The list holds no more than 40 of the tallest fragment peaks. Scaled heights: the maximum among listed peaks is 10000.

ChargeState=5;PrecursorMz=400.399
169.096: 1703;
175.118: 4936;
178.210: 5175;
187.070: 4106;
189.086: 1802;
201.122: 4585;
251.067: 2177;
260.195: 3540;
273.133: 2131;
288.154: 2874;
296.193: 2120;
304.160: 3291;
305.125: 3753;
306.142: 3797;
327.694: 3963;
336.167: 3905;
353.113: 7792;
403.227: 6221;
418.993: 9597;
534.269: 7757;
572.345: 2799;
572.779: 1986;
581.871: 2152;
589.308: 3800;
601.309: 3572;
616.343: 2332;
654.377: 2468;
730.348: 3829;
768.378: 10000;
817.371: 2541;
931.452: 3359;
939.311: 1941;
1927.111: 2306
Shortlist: {"SERPAFELHYPHMVER": "high, 99%"}
Calculated monoisotopic mass: 1996.9578 Da; Matched intensity: 30%; Cleavages seen: 6 of 15; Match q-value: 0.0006; Taxon: Mycolicibacterium smegmatis; Neutral mass: 1996.959 Da
Marked peaks: 175.118 y1 | 304.160 y2 | 403.227 y3 | 534.269 y4 | 336.167 y5(2+) | 768.378 y6 | 189.086 a2

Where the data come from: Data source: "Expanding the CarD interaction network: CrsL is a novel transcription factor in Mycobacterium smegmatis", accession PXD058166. Species sampled: Mycolicibacterium smegmatis. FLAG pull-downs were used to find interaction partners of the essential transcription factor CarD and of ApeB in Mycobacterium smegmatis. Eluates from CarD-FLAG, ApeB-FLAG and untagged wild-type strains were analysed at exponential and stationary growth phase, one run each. The sample: material: cells; genotype: CarD-FLAG; treatment: anhydrotetracycline induction; dose: 1 ng/mL anhydrotetracycline; time: exponential phase (6 h); medium: Middlebrook 7H9 with 0.2% glycerol and 0.05% Tween 80; extract: anti-FLAG immunoprecipitation eluate. Enzyme: trypsin. Measured on Orbitrap Fusion Lumos (HCD).